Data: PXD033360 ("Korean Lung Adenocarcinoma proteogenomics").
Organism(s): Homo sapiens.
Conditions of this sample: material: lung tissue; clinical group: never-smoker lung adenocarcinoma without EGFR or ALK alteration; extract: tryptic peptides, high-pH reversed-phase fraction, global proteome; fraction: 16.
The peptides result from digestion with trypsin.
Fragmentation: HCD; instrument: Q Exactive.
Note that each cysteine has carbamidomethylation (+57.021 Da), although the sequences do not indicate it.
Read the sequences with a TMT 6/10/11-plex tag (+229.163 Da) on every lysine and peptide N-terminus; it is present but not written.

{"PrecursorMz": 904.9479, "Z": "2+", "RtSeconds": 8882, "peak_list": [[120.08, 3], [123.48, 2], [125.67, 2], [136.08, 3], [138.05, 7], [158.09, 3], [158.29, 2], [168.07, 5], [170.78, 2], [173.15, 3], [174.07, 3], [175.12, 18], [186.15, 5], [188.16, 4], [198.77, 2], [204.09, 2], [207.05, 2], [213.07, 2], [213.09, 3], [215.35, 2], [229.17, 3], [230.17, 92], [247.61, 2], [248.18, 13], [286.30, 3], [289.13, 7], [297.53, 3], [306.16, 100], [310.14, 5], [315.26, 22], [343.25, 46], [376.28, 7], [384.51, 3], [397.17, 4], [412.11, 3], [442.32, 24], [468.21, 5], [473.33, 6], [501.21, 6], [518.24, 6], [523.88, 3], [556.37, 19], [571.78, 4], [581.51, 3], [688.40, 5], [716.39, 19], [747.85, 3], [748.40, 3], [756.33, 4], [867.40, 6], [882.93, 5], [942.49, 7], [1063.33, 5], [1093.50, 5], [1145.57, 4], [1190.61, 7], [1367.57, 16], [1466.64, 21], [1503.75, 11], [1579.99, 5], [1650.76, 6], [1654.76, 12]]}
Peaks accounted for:
- immonium F, 120.08
- y(1)-17, 158.09
- y(1), 175.12
- int(PD), 213.09
- intact tag, 230.17
- y(2)-17, 289.13
- y(2), 306.16
- a(1), 315.26
- b(1), 343.25
- b(2), 442.32
- y(4)-17, 501.21
- y(4), 518.24
- b(3), 556.37
- a(4), 688.40
- b(4), 716.39
- y(7), 867.40
- b(6), 942.49
- y(9), 1093.50
- b(8), 1190.61
- y(11), 1367.57
- y(12), 1466.64
- b(11), 1503.75
Peptide call: LVNCPETFTPDMR
ID confidence: firm
Mods: only the fixed ones | Formula: C75[13C]4H126N19[15N]O24S2 | Monoisotopic mass: 1807.8800 Da | Precursor error: +0.7 ppm | Share of listed intensity explained: 73% | Bond coverage: 9 of 12 | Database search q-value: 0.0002 | Source protein: Pyruvate dehydrogenase phosphatase regulatory subunit, mitochondrial (PDPR, Q8NCN5) | Protein's organism: Homo sapiens | Observed mass: 1807.881 Da | Order not fixed by the main ion series: P5-E6, T7-F8, P10-D11